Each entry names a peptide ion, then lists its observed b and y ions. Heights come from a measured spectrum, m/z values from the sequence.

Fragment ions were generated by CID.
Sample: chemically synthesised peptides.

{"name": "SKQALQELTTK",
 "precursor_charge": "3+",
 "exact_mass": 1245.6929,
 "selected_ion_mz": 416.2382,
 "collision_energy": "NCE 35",
 "peakList": [[147.113, 3, "y1"], [175.108, 2, "y3^2"], [208.119, 1, "b4^2"], [216.134, 12, "b2"], [231.650, 3, "y4^2"], [248.160, 5, "y2"], [264.661, 43, "b5^2"], [296.171, 4, "y5^2"], [328.690, 64, "b6^2"], [344.193, 3, "b3"], [349.208, 28, "y3"], [360.200, 33, "y6^2"], [393.211, 24, "b7^2"], [415.230, 1, "b4"], [449.753, 14, "b8^2"], [452.261, 4, "y8^2"], [462.292, 28, "y4"], [500.277, 5, "b9^2"], [516.290, 25, "y9^2"], [528.314, 32, "b5"], [550.801, 3, "b10^2"], [580.338, 5, "y10^2"], [591.335, 100, "y5"], [656.373, 7, "b6"], [719.393, 67, "y6"], [785.415, 4, "b7"], [832.477, 1, "y7"], [1031.573, 1, "y9"]]}

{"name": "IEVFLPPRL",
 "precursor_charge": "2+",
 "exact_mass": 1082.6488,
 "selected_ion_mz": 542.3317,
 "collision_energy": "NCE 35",
 "peakList": [[243.134, 18, "b2"], [288.203, 1, "y2"], [298.200, 2, "y5^2"], [342.202, 12, "b3"], [371.734, 1, "y6^2"], [385.256, 2, "y3"], [421.268, 8, "y7^2"], [476.784, 19, "b8^2"], [482.309, 100, "y4"], [489.271, 15, "b4"], [595.393, 17, "y5"], [602.355, 60, "b5"], [699.408, 1, "b6"], [742.461, 20, "y6"], [796.460, 5, "b7"], [841.529, 20, "y7"], [952.561, 2, "b8"], [970.572, 1, "y8"]]}

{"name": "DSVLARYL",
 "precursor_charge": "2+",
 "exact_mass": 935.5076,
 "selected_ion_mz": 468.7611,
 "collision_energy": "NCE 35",
 "peakList": [[132.102, 1, "y1"], [203.066, 3, "b2"], [295.165, 6, "y2"], [302.135, 7, "b3"], [318.197, 1, "y5^2"], [367.732, 10, "y6^2"], [403.214, 43, "b7^2"], [411.248, 21, "y7^2"], [415.219, 15, "b4"], [451.266, 100, "y3"], [486.256, 4, "b5"], [522.303, 29, "y4"], [635.388, 29, "y5"], [642.357, 6, "b6"], [734.456, 7, "y6"], [805.420, 38, "b7"], [821.488, 1, "y7"]]}

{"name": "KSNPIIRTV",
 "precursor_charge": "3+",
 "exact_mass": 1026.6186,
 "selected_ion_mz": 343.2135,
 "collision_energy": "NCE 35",
 "peakList": [[118.086, 1, "y1"], [165.592, 1, "b3^2"], [188.121, 1, "y3^2"], [214.119, 1, "b4^2"], [216.134, 1, "b2"], [219.134, 1, "y2"], [244.663, 3, "y4^2"], [270.661, 54, "b5^2"], [327.203, 4, "b6^2"], [330.177, 3, "b3"], [349.732, 1, "y6^2"], [375.235, 4, "y3"], [406.753, 1, "y7^2"], [427.230, 22, "b4"], [450.269, 1, "y8^2"], [455.777, 1, "b8^2"], [488.319, 100, "y4"], [540.314, 2, "b5"], [601.403, 1, "y5"], [698.456, 1, "y6"]]}

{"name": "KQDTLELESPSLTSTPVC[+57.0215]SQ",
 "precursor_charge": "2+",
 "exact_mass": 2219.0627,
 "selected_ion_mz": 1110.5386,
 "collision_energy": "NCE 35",
 "peakList": [[372.188, 2, "b3"], [394.139, 7, "y3"], [473.235, 3, "b4"], [493.208, 2, "y4"], [571.290, 2, "b10^2"], [586.320, 8, "b5"], [590.260, 81, "y5"], [671.348, 2, "b12^2"], [691.308, 17, "y6"], [715.362, 15, "b6"], [765.388, 2, "b14^2"], [778.340, 16, "y7"], [828.446, 25, "b7"], [864.439, 4, "b16^2"], [879.388, 24, "y8"], [913.973, 4, "b17^2"], [957.489, 100, "b8"], [992.472, 15, "y9"], [993.988, 14, "b18^2"], [1037.504, 82, "b19^2"], [1044.521, 89, "b9"], [1079.504, 47, "y10"]]}

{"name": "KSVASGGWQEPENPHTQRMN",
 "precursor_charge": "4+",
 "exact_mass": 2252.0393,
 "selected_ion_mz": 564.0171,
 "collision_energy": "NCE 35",
 "peakList": [[216.134, 1, "b2"], [237.140, 1, "b5^2"], [262.794, 1, "y6^3"], [264.101, 1, "y2"], [265.650, 1, "b6^2"], [294.161, 1, "b7^2"], [295.145, 1, "y7^3"], [315.203, 2, "b3"], [333.159, 1, "y8^3"], [376.173, 1, "y9^3"], [386.240, 9, "b4"], [387.201, 14, "b8^2"], [393.687, 1, "y6^2"], [408.524, 37, "y10^3"], [420.202, 1, "y3"], [442.214, 12, "y7^2"], [451.230, 27, "b9^2"], [451.539, 27, "y11^3"], [473.272, 4, "b5"], [494.225, 17, "y12^3"], [499.235, 7, "y8^2"], [515.751, 69, "b10^2"], [530.293, 5, "b6"], [535.587, 8, "b15^3"], [548.261, 12, "y4"], [556.251, 10, "y13^3"], [569.269, 2, "b16^3"], [575.258, 6, "y14^3"], [587.315, 9, "b7"], [594.266, 5, "y15^3"], [612.283, 100, "y10^2"], [623.276, 5, "y16^3"], [649.309, 2, "y5"], [663.989, 5, "b18^3"], [676.804, 65, "y11^2"], [679.978, 3, "y18^3"], [707.669, 25, "b19^3"], [734.347, 2, "b14^2"], [740.833, 20, "y12^2"], [773.394, 16, "b8"], [786.368, 2, "y6"], [833.873, 1, "y13^2"], [853.400, 1, "b16^2"], [862.384, 1, "y14^2"], [883.420, 2, "y7"], [890.895, 1, "y15^2"], [901.453, 6, "b9"], [917.429, 1, "b17^2"], [934.411, 1, "y16^2"], [995.480, 2, "b18^2"], [997.463, 1, "y8"], [1030.495, 6, "b10"]]}

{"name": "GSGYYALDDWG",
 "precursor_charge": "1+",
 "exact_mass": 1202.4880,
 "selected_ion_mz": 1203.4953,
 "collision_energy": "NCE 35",
 "peakList": [[365.146, 1, "b4"], [377.146, 1, "y3"], [492.173, 2, "y4"], [528.209, 4, "b5"], [599.246, 5, "b6"], [605.257, 5, "y5"], [676.294, 14, "y6"], [712.330, 14, "b7"], [827.357, 17, "b8"], [839.357, 9, "y7"], [942.384, 28, "b9"], [1002.420, 1, "y8"], [1059.442, 2, "y9"], [1128.463, 100, "b10"], [1146.474, 1, "y10"]]}

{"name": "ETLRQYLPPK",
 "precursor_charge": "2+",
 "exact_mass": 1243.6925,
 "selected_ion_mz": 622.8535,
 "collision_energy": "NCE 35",
 "peakList": [[231.098, 1, "b2"], [244.166, 10, "y2"], [309.186, 1, "y5^2"], [341.218, 50, "y3"], [344.182, 1, "b3"], [373.216, 2, "y6^2"], [396.206, 1, "b6^2"], [451.266, 1, "y7^2"], [454.302, 3, "y4"], [500.283, 4, "b4"], [501.274, 8, "b8^2"], [549.801, 5, "b9^2"], [558.332, 11, "y9^2"], [617.366, 2, "y5"], [628.341, 1, "b5"], [745.424, 3, "y6"], [791.405, 5, "b6"], [901.525, 2, "y7"], [904.489, 100, "b7"], [1001.541, 4, "b8"], [1014.609, 1, "y8"], [1098.594, 3, "b9"], [1115.657, 2, "y9"]]}